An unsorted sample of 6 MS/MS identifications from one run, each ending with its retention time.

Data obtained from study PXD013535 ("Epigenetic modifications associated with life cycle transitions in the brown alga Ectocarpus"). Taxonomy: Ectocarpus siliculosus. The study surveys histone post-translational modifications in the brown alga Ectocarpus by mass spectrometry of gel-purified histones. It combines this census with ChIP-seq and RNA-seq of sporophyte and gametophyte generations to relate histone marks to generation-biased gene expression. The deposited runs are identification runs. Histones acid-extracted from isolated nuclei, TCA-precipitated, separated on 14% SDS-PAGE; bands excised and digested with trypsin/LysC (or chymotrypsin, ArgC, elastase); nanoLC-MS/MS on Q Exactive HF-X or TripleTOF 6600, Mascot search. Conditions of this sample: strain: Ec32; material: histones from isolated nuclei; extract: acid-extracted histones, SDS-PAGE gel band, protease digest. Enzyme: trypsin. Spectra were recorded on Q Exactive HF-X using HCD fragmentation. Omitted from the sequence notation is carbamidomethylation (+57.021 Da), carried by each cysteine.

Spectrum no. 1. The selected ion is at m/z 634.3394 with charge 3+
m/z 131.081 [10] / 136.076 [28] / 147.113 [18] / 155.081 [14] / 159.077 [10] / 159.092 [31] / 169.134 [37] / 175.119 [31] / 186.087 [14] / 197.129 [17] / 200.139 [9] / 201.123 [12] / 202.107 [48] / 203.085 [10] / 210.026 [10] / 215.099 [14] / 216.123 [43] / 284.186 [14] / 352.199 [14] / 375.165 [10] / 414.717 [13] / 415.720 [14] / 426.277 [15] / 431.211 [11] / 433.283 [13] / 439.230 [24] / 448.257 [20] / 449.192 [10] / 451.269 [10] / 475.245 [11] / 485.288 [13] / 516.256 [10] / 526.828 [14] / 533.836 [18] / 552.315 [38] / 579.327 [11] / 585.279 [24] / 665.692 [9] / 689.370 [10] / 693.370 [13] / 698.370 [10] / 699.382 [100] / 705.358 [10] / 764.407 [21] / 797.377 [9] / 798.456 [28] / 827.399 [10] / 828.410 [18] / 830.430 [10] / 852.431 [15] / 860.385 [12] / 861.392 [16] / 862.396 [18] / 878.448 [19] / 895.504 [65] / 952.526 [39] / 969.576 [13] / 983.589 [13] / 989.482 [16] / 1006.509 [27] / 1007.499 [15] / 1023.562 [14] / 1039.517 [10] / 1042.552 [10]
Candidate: LTHVQNANAGPVFLTYR (prob. 0.99)
Peaks accounted for:
m/z 131.081 [10] [unassigned] / 136.076 [28] [Imm-Y] / 147.113 [18] [unassigned] / 155.081 [14] [GP internal] / 159.077 [10] [unassigned] / 159.092 [31] [unassigned] / 169.134 [37] [unassigned] / 175.119 [31] [y1] / 186.087 [14] [NA internal] / 197.129 [17] [b2-H2O] / 200.139 [9] [unassigned] / 201.123 [12] [unassigned] / 202.107 [48] [unassigned] / 203.085 [10] [unassigned] / 210.026 [10] [unassigned] / 215.099 [14] [unassigned] / 216.123 [43] [unassigned] / 284.186 [14] [unassigned] / 352.199 [14] [b3] / 375.165 [10] [unassigned] / 414.717 [13] [unassigned] / 415.720 [14] [unassigned] / 426.277 [15] [unassigned] / 431.211 [11] [b8-NH3++] / 433.283 [13] [unassigned] / 439.230 [24] [y3] / 448.257 [20] [y7++] / 449.192 [10] [unassigned] / 451.269 [10] [b4] / 475.245 [11] [b9++] / 485.288 [13] [unassigned] / 516.256 [10] [unassigned] / 526.828 [14] [unassigned] / 533.836 [18] [unassigned] / 552.315 [38] [y4] / 579.327 [11] [b5] / 585.279 [24] [unassigned] / 665.692 [9] [unassigned] / 689.370 [10] [unassigned] / 693.370 [13] [b6] / 698.370 [10] [unassigned] / 699.382 [100] [y5] / 705.358 [10] [unassigned] / 764.407 [21] [b7] / 797.377 [9] [unassigned] / 798.456 [28] [y6] / 827.399 [10] [unassigned] / 828.410 [18] [unassigned] / 830.430 [10] [unassigned] / 852.431 [15] [unassigned] / 860.385 [12] [unassigned] / 861.392 [16] [unassigned] / 862.396 [18] [unassigned] / 878.448 [19] [b8] / 895.504 [65] [y7] / 952.526 [39] [y8] / 969.576 [13] [unassigned] / 983.589 [13] [unassigned] / 989.482 [16] [b10-NH3] / 1006.509 [27] [b10] / 1007.499 [15] [unassigned] / 1023.562 [14] [y9] / 1039.517 [10] [unassigned] / 1042.552 [10] [unassigned]
RT: 52.9 min

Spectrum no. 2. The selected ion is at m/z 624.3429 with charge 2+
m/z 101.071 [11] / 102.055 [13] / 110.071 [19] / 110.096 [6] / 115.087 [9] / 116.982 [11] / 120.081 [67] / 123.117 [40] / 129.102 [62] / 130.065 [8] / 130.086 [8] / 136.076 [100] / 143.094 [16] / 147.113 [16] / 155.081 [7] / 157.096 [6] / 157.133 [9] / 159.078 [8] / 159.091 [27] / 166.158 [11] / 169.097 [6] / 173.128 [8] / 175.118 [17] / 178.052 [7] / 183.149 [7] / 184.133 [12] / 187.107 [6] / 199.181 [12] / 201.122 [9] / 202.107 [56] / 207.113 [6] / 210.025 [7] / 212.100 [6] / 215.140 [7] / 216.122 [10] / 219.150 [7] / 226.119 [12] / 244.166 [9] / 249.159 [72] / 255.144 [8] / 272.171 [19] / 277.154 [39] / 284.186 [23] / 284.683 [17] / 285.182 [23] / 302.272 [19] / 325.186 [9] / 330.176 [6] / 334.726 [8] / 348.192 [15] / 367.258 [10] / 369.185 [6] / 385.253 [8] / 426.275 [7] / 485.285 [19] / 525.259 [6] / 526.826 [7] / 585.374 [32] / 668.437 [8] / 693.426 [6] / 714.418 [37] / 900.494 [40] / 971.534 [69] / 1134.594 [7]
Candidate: LYAWESLLPR (prob. 0.99)
Peaks accounted for:
m/z 101.071 [11] [unassigned] / 102.055 [13] [Imm-E] / 110.071 [19] [unassigned] / 110.096 [6] [unassigned] / 115.087 [9] [unassigned] / 116.982 [11] [unassigned] / 120.081 [67] [unassigned] / 123.117 [40] [unassigned] / 129.102 [62] [unassigned] / 130.065 [8] [unassigned] / 130.086 [8] [unassigned] / 136.076 [100] [Imm-Y] / 143.094 [16] [unassigned] / 147.113 [16] [unassigned] / 155.081 [7] [unassigned] / 157.096 [6] [unassigned] / 157.133 [9] [unassigned] / 159.078 [8] [unassigned] / 159.091 [27] [Imm-W] / 166.158 [11] [unassigned] / 169.097 [6] [unassigned] / 173.128 [8] [SL-CO internal] / 175.118 [17] [y1] / 178.052 [7] [unassigned] / 183.149 [7] [unassigned] / 184.133 [12] [unassigned] / 187.107 [6] [unassigned] / 199.181 [12] [unassigned] / 201.122 [9] [SL internal] / 202.107 [56] [unassigned] / 207.113 [6] [unassigned] / 210.025 [7] [unassigned] / 212.100 [6] [unassigned] / 215.140 [7] [unassigned] / 216.122 [10] [unassigned] / 219.150 [7] [unassigned] / 226.119 [12] [unassigned] / 244.166 [9] [unassigned] / 249.159 [72] [a2] / 255.144 [8] [y2-NH3] / 272.171 [19] [y2] / 277.154 [39] [b2] / 284.186 [23] [y5-H2O++] / 284.683 [17] [unassigned] / 285.182 [23] [unassigned] / 302.272 [19] [unassigned] / 325.186 [9] [unassigned] / 330.176 [6] [b3-H2O] / 334.726 [8] [unassigned] / 348.192 [15] [b3] / 367.258 [10] [unassigned] / 369.185 [6] [unassigned] / 385.253 [8] [y3] / 426.275 [7] [unassigned] / 485.285 [19] [unassigned] / 525.259 [6] [unassigned] / 526.826 [7] [unassigned] / 585.374 [32] [y5] / 668.437 [8] [unassigned] / 693.426 [6] [unassigned] / 714.418 [37] [y6] / 900.494 [40] [y7] / 971.534 [69] [y8] / 1134.594 [7] [y9]
RT: 83.2 min

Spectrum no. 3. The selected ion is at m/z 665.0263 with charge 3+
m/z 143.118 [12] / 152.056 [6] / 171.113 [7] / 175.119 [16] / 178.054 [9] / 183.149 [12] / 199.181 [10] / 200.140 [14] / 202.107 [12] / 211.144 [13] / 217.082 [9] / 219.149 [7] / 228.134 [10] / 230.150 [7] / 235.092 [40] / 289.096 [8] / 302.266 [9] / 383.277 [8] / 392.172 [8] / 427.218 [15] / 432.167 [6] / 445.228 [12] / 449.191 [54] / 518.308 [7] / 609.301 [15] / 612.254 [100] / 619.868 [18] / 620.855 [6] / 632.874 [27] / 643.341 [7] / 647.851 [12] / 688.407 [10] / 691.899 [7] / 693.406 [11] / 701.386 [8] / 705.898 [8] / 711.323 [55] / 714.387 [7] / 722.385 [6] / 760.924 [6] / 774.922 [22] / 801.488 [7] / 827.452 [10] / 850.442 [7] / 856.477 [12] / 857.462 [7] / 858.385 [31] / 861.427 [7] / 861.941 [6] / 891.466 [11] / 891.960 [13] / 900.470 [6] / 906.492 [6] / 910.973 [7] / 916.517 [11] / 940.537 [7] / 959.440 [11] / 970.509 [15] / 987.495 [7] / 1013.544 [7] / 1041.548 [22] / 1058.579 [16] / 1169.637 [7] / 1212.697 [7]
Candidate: TKNEGIALLKEFGFPLTD (prob. 0.99)
Peaks accounted for:
m/z 143.118 [12] [unassigned] / 152.056 [6] [unassigned] / 171.113 [7] [unassigned] / 175.119 [16] [unassigned] / 178.054 [9] [unassigned] / 183.149 [12] [unassigned] / 199.181 [10] [unassigned] / 200.140 [14] [unassigned] / 202.107 [12] [unassigned] / 211.144 [13] [unassigned] / 217.082 [9] [y2-H2O] / 219.149 [7] [unassigned] / 228.134 [10] [unassigned] / 230.150 [7] [b2] / 235.092 [40] [y2] / 289.096 [8] [unassigned] / 302.266 [9] [unassigned] / 383.277 [8] [unassigned] / 392.172 [8] [unassigned] / 427.218 [15] [y4-H2O] / 432.167 [6] [unassigned] / 445.228 [12] [y4] / 449.191 [54] [unassigned] / 518.308 [7] [unassigned] / 609.301 [15] [unassigned] / 612.254 [100] [unassigned] / 619.868 [18] [unassigned] / 620.855 [6] [unassigned] / 632.874 [27] [unassigned] / 643.341 [7] [b6] / 647.851 [12] [unassigned] / 688.407 [10] [unassigned] / 691.899 [7] [unassigned] / 693.406 [11] [unassigned] / 701.386 [8] [b13++] / 705.898 [8] [unassigned] / 711.323 [55] [unassigned] / 714.387 [7] [b7] / 722.385 [6] [unassigned] / 760.924 [6] [y14++] / 774.922 [22] [b14++] / 801.488 [7] [unassigned] / 827.452 [10] [b8] / 850.442 [7] [unassigned] / 856.477 [12] [unassigned] / 857.462 [7] [unassigned] / 858.385 [31] [unassigned] / 861.427 [7] [unassigned] / 861.941 [6] [unassigned] / 891.466 [11] [unassigned] / 891.960 [13] [unassigned] / 900.470 [6] [unassigned] / 906.492 [6] [unassigned] / 910.973 [7] [unassigned] / 916.517 [11] [unassigned] / 940.537 [7] [b9] / 959.440 [11] [unassigned] / 970.509 [15] [unassigned] / 987.495 [7] [unassigned] / 1013.544 [7] [unassigned] / 1041.548 [22] [unassigned] / 1058.579 [16] [unassigned] / 1169.637 [7] [unassigned] / 1212.697 [7] [unassigned]
RT: 91.4 min

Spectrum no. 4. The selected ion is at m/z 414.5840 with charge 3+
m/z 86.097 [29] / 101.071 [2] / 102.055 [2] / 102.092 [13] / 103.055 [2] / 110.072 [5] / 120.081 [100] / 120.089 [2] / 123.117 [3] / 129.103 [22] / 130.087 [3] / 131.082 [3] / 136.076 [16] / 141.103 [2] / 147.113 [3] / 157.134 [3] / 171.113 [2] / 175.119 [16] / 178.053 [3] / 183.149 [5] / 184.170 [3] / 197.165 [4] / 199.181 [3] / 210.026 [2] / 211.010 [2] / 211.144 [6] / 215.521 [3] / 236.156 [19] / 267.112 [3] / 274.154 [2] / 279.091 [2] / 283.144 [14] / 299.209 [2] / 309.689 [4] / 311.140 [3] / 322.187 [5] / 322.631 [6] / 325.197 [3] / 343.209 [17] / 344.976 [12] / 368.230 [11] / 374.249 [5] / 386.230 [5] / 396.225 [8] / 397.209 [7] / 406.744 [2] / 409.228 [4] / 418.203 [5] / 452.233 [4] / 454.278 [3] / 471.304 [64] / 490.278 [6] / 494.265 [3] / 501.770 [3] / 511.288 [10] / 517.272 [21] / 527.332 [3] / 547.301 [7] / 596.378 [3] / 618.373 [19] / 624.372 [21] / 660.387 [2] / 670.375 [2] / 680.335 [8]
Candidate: KVADPLFPARK (prob. 0.99)
Peaks accounted for:
m/z 86.097 [29] [Imm-L/I] / 101.071 [2] [unassigned] / 102.055 [2] [unassigned] / 102.092 [13] [unassigned] / 103.055 [2] [unassigned] / 110.072 [5] [unassigned] / 120.081 [100] [Imm-F] / 120.089 [2] [unassigned] / 123.117 [3] [unassigned] / 129.103 [22] [y1-H2O] / 130.087 [3] [y1-NH3] / 131.082 [3] [unassigned] / 136.076 [16] [unassigned] / 141.103 [2] [b3-H2O++] / 147.113 [3] [y1] / 157.134 [3] [unassigned] / 171.113 [2] [VA internal] / 175.119 [16] [unassigned] / 178.053 [3] [unassigned] / 183.149 [5] [unassigned] / 184.170 [3] [unassigned] / 197.165 [4] [unassigned] / 199.181 [3] [unassigned] / 210.026 [2] [unassigned] / 211.010 [2] [unassigned] / 211.144 [6] [b2-NH3] / 215.521 [3] [unassigned] / 236.156 [19] [y4++] / 267.112 [3] [unassigned] / 274.154 [2] [unassigned] / 279.091 [2] [unassigned] / 283.144 [14] [unassigned] / 299.209 [2] [b3] / 309.689 [4] [y5++] / 311.140 [3] [unassigned] / 322.187 [5] [unassigned] / 322.631 [6] [unassigned] / 325.197 [3] [PAR internal] / 343.209 [17] [unassigned] / 344.976 [12] [unassigned] / 368.230 [11] [unassigned] / 374.249 [5] [y3] / 386.230 [5] [unassigned] / 396.225 [8] [b4-H2O] / 397.209 [7] [b4-NH3] / 406.744 [2] [unassigned] / 409.228 [4] [unassigned] / 418.203 [5] [unassigned] / 452.233 [4] [unassigned] / 454.278 [3] [y4-NH3] / 471.304 [64] [y4] / 490.278 [6] [unassigned] / 494.265 [3] [b5-NH3] / 501.770 [3] [unassigned] / 511.288 [10] [b5] / 517.272 [21] [unassigned] / 527.332 [3] [unassigned] / 547.301 [7] [unassigned] / 596.378 [3] [a6] / 618.373 [19] [y5] / 624.372 [21] [b6] / 660.387 [2] [unassigned] / 670.375 [2] [unassigned] / 680.335 [8] [unassigned]
RT: 30.2 min

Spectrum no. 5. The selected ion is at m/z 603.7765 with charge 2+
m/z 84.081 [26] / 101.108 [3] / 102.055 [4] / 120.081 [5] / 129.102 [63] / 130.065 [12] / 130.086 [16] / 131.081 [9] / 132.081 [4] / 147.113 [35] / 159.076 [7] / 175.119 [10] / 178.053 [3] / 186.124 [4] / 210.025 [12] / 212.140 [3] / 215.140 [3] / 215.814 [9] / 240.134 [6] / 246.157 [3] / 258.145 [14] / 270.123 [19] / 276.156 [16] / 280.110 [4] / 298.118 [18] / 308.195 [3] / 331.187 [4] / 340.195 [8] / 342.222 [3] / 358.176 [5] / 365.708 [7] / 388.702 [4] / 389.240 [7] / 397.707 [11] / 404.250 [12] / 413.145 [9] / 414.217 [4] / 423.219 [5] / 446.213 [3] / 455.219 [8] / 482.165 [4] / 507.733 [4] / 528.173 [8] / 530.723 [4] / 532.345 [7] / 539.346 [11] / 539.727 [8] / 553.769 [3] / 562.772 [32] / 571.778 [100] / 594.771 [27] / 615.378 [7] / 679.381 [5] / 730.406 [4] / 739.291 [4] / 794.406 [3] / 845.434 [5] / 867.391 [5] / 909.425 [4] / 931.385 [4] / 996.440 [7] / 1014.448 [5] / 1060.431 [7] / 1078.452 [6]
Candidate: (-17.03)-QWDDM(+15.99)KKEK (prob. 0.99)
Peaks accounted for:
m/z 84.081 [26] [Imm-K-NH3] / 101.108 [3] [Imm-K] / 102.055 [4] [Imm-E] / 120.081 [5] [unassigned] / 129.102 [63] [y1-H2O] / 130.065 [12] [unassigned] / 130.086 [16] [y1-NH3] / 131.081 [9] [unassigned] / 132.081 [4] [unassigned] / 147.113 [35] [y1] / 159.076 [7] [unassigned] / 175.119 [10] [unassigned] / 178.053 [3] [unassigned] / 186.124 [4] [unassigned] / 210.025 [12] [unassigned] / 212.140 [3] [unassigned] / 215.140 [3] [unassigned] / 215.814 [9] [unassigned] / 240.134 [6] [unassigned] / 246.157 [3] [unassigned] / 258.145 [14] [y2-H2O] / 270.123 [19] [a2] / 276.156 [16] [y2] / 280.110 [4] [b2-H2O] / 298.118 [18] [b2] / 308.195 [3] [y5-CH4SO++] / 331.187 [4] [y5-H2O++] / 340.195 [8] [y5++] / 342.222 [3] [unassigned] / 358.176 [5] [unassigned] / 365.708 [7] [y6-CH4SO++] / 388.702 [4] [y6-H2O++] / 389.240 [7] [unassigned] / 397.707 [11] [y6++] / 404.250 [12] [y3] / 413.145 [9] [b3] / 414.217 [4] [unassigned] / 423.219 [5] [y7-CH4SO++] / 446.213 [3] [y7-H2O++] / 455.219 [8] [y7++] / 482.165 [4] [unassigned] / 507.733 [4] [unassigned] / 528.173 [8] [b4] / 530.723 [4] [b8++] / 532.345 [7] [y4] / 539.346 [11] [unassigned] / 539.727 [8] [unassigned] / 553.769 [3] [unassigned] / 562.772 [32] [unassigned] / 571.778 [100] [parent-CH4SO++] / 594.771 [27] [parent-H2O++] / 615.378 [7] [y5-CH4SO] / 679.381 [5] [y5] / 730.406 [4] [y6-CH4SO] / 739.291 [4] [unassigned] / 794.406 [3] [y6] / 845.434 [5] [y7-CH4SO] / 867.391 [5] [unassigned] / 909.425 [4] [y7] / 931.385 [4] [unassigned] / 996.440 [7] [b8-CH4SO] / 1014.448 [5] [unassigned] / 1060.431 [7] [b8] / 1078.452 [6] [unassigned]
RT: 22.3 min

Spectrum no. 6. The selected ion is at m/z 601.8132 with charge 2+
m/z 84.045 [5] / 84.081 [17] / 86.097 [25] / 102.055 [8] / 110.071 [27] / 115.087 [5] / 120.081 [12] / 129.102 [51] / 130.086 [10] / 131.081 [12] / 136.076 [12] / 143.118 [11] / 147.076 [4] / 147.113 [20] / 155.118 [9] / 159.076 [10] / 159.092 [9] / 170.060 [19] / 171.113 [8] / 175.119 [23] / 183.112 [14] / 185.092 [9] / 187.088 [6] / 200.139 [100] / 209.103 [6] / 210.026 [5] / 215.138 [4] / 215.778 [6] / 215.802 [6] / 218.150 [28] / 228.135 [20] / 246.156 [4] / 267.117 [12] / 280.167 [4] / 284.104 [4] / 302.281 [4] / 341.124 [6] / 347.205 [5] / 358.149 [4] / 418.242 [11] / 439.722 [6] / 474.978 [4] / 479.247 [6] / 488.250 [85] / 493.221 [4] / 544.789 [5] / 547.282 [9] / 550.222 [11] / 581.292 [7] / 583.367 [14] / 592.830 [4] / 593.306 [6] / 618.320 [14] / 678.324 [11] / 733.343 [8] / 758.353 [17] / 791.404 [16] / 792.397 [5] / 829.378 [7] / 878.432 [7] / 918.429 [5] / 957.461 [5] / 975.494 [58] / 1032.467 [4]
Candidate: NLPSIKGCDAK (prob. 0.99)
Peaks accounted for:
m/z 84.045 [5] [unassigned] / 84.081 [17] [Imm-K-NH3] / 86.097 [25] [Imm-L/I] / 102.055 [8] [unassigned] / 110.071 [27] [unassigned] / 115.087 [5] [unassigned] / 120.081 [12] [unassigned] / 129.102 [51] [y1-H2O] / 130.086 [10] [y1-NH3] / 131.081 [12] [unassigned] / 136.076 [12] [unassigned] / 143.118 [11] [unassigned] / 147.076 [4] [unassigned] / 147.113 [20] [y1] / 155.118 [9] [unassigned] / 159.076 [10] [unassigned] / 159.092 [9] [unassigned] / 170.060 [19] [unassigned] / 171.113 [8] [unassigned] / 175.119 [23] [unassigned] / 183.112 [14] [unassigned] / 185.092 [9] [PS internal] / 187.088 [6] [unassigned] / 200.139 [100] [a2] / 209.103 [6] [unassigned] / 210.026 [5] [unassigned] / 215.138 [4] [unassigned] / 215.778 [6] [unassigned] / 215.802 [6] [unassigned] / 218.150 [28] [y2] / 228.135 [20] [b2] / 246.156 [4] [unassigned] / 267.117 [12] [unassigned] / 280.167 [4] [unassigned] / 284.104 [4] [unassigned] / 302.281 [4] [unassigned] / 341.124 [6] [unassigned] / 347.205 [5] [b7-NH3++] / 358.149 [4] [unassigned] / 418.242 [11] [unassigned] / 439.722 [6] [y8++] / 474.978 [4] [unassigned] / 479.247 [6] [y9-H2O++] / 488.250 [85] [y9++] / 493.221 [4] [unassigned] / 544.789 [5] [y10++] / 547.282 [9] [unassigned] / 550.222 [11] [y5] / 581.292 [7] [unassigned] / 583.367 [14] [unassigned] / 592.830 [4] [unassigned] / 593.306 [6] [parent-NH3++] / 618.320 [14] [unassigned] / 678.324 [11] [y6] / 733.343 [8] [unassigned] / 758.353 [17] [unassigned] / 791.404 [16] [y7] / 792.397 [5] [unassigned] / 829.378 [7] [unassigned] / 878.432 [7] [y8] / 918.429 [5] [unassigned] / 957.461 [5] [unassigned] / 975.494 [58] [y9] / 1032.467 [4] [unassigned]
RT: 28.5 min